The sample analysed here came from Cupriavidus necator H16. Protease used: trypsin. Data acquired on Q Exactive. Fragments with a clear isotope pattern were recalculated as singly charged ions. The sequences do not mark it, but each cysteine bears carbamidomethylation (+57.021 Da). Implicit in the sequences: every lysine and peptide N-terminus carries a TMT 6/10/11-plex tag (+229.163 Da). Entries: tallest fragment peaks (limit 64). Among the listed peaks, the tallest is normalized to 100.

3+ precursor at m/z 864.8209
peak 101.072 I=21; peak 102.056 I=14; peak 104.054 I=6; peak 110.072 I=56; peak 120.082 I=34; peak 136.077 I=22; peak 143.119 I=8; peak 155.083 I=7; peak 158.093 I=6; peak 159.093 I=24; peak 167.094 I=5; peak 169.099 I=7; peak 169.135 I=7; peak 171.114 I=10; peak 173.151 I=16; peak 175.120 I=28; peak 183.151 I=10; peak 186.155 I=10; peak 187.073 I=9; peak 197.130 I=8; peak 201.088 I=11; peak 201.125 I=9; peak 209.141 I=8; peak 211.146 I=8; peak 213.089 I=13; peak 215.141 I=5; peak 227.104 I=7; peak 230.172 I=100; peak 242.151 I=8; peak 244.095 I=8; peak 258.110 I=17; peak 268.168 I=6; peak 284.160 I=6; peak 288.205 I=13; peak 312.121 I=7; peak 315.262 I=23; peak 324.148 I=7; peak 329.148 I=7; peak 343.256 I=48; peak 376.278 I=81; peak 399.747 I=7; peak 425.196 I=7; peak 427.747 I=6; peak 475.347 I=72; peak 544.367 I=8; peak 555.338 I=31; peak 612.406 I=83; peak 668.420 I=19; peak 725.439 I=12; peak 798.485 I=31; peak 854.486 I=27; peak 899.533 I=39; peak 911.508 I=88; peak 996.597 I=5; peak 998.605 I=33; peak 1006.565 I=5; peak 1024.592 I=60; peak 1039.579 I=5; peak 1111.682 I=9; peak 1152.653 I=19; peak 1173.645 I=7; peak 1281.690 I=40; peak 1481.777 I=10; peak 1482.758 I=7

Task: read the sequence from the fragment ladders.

With a charge of 3+, the precursor at m/z 864.8209 amounts to 2591.441 Da as a neutral molecule.

In the y series, reading runs from the C-terminus and begins at water plus a proton (19.018):
y1 376.278: +357.260 = K(+229.16)
y2 475.347: +99.069 = V
y3 612.406: +137.059 = H
y4 798.485: +186.079 = W
y5 899.533: +101.048 = T
y6 998.605: +99.072 = V
y7 1111.682: +113.077 = L/I
From: last y ion; to: whole peptide (MH+); difference: 1480.77 = a stretch that the mass alone does not identify

Here is the b series, read from the N-terminus and starting from a proton (1.007):
b1 343.256: +342.249 = L/I with the terminal +229.16
b3 555.338: +212.082 = a gap that may be D + P (this step gives no order)
b4 668.420: +113.082 = L/I
b5 725.439: +57.019 = G
b6 854.486: +129.047 = E
b7 911.508: +57.022 = G
b8 1024.592: +113.084 = L/I
b9 1152.653: +128.061 = Q
b10 1281.690: +129.037 = E
b12 1481.777: +200.087 = a gap that may be A + E (this step gives no order)

Combined: L[212.082]LGEGLQE[200.087]LVTWHVK. These steps give only the mass of each gap. Leu and Ile weigh the same, so both are written L.

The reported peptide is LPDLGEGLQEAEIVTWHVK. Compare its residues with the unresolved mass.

- PD: calculated 212.080, observed 212.082
- AE: calculated 200.080, observed 200.087
Calculated mass 2591.436 Da; observed 2591.441 Da.

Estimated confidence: very strong
Fragment matches: 101.072 (imm(Q)) | 102.056 (imm(E)) | 110.072 (imm(H)) | 143.119 (int LG-CO) | 159.093 (imm(W)) | 171.114 (int LG) | 187.073 (int GE) | 201.088 (int EA) | 201.125 (int VT) | 213.089 (int PD) | 230.172 (intact tag) | 242.151 (int LQ) | 244.095 (int GEG) | 258.110 (int QE) | 315.262 (a1) | 324.148 (int WH) | 329.148 (int QEA) | 343.256 (b1) | 376.278 (y1) | 399.747 (y4(2+)) | 425.196 (int TWH) | 475.347 (y2) | 555.338 (b3) | 612.406 (y3) | 668.420 (b4) | 725.439 (b5) | 798.485 (y4) | 854.486 (b6) | 899.533 (y5) | 911.508 (b7) | 996.597 (a8) | 998.605 (y6) | 1024.592 (b8) | 1111.682 (y7) | 1152.653 (b9) | 1281.690 (b10) | 1481.777 (b12)